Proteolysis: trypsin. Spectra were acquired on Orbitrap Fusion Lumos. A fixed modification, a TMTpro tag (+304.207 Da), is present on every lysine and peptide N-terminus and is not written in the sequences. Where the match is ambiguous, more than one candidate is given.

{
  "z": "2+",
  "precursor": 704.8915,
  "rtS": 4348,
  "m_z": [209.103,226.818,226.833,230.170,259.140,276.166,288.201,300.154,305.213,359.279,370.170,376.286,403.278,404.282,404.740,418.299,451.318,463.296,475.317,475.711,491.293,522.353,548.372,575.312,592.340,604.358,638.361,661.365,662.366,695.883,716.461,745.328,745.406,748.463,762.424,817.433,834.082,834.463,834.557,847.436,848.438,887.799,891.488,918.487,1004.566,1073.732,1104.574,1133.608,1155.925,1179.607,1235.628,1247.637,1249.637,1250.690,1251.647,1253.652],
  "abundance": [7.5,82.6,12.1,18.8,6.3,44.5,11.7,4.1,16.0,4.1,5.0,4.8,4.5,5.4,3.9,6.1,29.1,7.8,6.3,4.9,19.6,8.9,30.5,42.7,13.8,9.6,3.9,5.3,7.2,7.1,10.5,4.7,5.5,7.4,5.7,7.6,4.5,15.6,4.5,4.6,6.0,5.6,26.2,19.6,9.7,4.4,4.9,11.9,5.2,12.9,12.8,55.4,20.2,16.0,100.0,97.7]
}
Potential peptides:
#1 WTLEGIETR, low
#2 WTIEGIETR, low
These differ only by I and L, which have the same mass.
Measured neutral mass: 1407.768 Da
Labelled peaks (first sequence): 259.140: y2-NH3 | 276.166: y2 | 300.154: internal LEG | 305.213: cleaved tag | 463.296: a1 | 491.293: b1 | 575.312: y5 | 592.340: b2 | 695.883: precursor-H2O^2 | 817.433: y7 | 834.463: b4 | 891.488: b5 | 918.487: y8 | 1004.566: b6 | 1133.608: b7